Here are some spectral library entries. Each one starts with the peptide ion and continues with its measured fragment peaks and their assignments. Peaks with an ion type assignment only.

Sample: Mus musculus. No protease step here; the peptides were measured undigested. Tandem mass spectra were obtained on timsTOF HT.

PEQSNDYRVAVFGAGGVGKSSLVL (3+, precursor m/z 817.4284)
495.71 ... 220 b8++
545.25 ... 461 b9++
580.77 ... 560 b10++
630.31 ... 999 b11++
671.26 ... 314 b6
703.43 ... 322 y7
703.83 ... 251 b12++
732.35 ... 256 b13++
767.88 ... 651 b14++
811.76 ... 373 parent-NH3+++
874.43 ... 210 b17++
916.55 ... 302 y10
987.58 ... 201 y11
1005.04 ... 248 y20++
1048.56 ... 404 y21++
1110.56 ... 806 b22++
1160.09 ... 210 b23++
Estimated probability: 0.99

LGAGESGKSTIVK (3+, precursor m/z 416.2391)
246.18 ... 999 y2
256.09 ... 446 int GES-H2O
274.10 ... 577 int GES
338.22 ... 327 y6++
410.20 ... 434 b5-H2O
410.25 ... 387 y8++
460.32 ... 422 y4
465.77 ... 357 y9-H2O++
494.77 ... 363 y10-NH3++
503.28 ... 523 y10++
538.80 ... 404 y11++
547.35 ... 392 y5
567.31 ... 934 y12++
888.44 ... 369 b10
1005.56 ... 351 y10
Estimated probability: 0.99